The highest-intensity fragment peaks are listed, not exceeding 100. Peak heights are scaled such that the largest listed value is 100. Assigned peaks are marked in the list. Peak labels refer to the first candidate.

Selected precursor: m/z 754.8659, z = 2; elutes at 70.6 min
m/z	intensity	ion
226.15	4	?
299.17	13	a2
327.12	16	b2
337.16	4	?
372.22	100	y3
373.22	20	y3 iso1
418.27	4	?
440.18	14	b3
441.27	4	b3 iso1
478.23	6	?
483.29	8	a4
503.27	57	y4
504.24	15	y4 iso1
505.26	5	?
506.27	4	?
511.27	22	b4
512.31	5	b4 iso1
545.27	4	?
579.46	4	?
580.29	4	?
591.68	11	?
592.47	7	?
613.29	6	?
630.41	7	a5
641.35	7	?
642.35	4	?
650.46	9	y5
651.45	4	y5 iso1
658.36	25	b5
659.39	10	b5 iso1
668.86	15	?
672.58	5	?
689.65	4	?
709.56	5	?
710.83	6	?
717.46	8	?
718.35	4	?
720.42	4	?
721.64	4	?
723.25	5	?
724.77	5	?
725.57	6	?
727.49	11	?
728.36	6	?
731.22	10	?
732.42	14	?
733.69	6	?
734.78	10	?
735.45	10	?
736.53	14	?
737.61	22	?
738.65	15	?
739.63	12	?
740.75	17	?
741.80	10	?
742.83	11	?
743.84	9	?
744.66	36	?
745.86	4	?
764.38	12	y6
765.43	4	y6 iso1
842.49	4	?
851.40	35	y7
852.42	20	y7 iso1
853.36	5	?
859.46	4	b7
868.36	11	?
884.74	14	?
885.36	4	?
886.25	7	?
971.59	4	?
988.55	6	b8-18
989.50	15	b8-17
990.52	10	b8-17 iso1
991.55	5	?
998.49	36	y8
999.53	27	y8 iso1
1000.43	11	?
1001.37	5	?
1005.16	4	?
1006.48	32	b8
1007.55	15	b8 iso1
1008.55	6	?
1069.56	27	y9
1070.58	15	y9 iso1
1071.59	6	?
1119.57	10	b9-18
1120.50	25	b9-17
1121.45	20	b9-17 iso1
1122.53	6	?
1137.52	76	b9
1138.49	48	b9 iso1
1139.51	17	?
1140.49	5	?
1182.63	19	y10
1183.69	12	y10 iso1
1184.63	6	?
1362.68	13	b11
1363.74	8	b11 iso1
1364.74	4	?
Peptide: YYLAFSNFMPQK - 99%
Modified residues: none | Elemental formula: C73H101N15O18S | Error: +0.2 ppm | Explained intensity: 63% | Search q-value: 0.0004 | Measured neutral mass: 1507.717 Da | Order taken from the database: P10-Q11

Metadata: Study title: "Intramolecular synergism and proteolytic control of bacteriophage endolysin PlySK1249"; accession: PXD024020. The study's record names Streptococcus agalactiae FSL S3-026 and Streptococcus dysgalactiae subsp. equisimilis SK1249. For digestion, trypsin was used. MS2 resolution: low (0.5 m/z tolerance).